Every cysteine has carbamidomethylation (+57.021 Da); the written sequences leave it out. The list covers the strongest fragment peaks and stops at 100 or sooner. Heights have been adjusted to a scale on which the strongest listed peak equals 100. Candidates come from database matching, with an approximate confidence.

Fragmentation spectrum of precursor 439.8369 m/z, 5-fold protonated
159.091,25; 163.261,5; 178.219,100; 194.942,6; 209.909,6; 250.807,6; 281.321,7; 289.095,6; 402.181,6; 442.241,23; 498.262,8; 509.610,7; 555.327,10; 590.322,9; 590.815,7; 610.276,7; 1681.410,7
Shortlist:
* CQLK(+114.04)HTIALWQFLSAHK, 90%
Mods: a diglycine remnant of ubiquitin on K4
Molecular formula: C100H155N29O25S
Theoretical neutral mass: 2194.1470 Da
Precursor mass error: +0.5 ppm
Backbone bonds with an ion: 6 of 16
From protein: E3 ubiquitin-protein ligase RNF213 (RNF213, Q63HN8)
Organism: Homo sapiens
Neutral mass: 2194.148 Da
Fragment matches:
y4	442.241
y5	555.327
b2	289.095
b3	402.181
b7^2	498.262
b9^2	590.322
imm W	159.091

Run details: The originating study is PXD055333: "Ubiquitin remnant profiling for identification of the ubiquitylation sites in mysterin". Sample from Homo sapiens. The sample: strain: HEK293T; material: cells; genotype: mysterin wild type overexpression; extract: K-ε-GG ubiquitin remnant peptide enrichment. The digesting enzyme was trypsin. Fragment spectra were generated by HCD and measured on Orbitrap Fusion Lumos.